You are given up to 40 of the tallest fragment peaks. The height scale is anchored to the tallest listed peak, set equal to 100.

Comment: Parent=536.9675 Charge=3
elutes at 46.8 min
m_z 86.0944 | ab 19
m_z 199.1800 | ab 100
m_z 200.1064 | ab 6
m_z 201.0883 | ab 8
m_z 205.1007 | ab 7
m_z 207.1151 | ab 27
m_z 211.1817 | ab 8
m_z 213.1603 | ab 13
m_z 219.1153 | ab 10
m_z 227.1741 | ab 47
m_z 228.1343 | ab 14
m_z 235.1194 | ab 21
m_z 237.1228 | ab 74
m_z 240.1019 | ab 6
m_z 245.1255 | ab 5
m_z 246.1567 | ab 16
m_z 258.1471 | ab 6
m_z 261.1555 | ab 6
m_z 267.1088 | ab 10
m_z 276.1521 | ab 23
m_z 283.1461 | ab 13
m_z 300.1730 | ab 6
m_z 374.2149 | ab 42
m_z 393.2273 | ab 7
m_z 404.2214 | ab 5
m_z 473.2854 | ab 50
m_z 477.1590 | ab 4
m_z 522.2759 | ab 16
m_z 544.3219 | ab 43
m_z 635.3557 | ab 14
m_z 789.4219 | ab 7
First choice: AALHELPGLYAVQAR, 99%
Precursor error: +1.4 ppm | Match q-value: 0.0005 | Order taken from the database: A1-H4, P7-G8, L9-Y10, A14-R15
Identified fragments:
ion	m/z
y2	246.1567
y3	374.2149
y4	473.2854
y5	544.3219
b4	393.2273
b5	522.2759
b6	635.3557
b8	789.4219
imm L/I	86.0944

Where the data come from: The proteins had been digested by trypsin. Data were collected on timsTOF HT.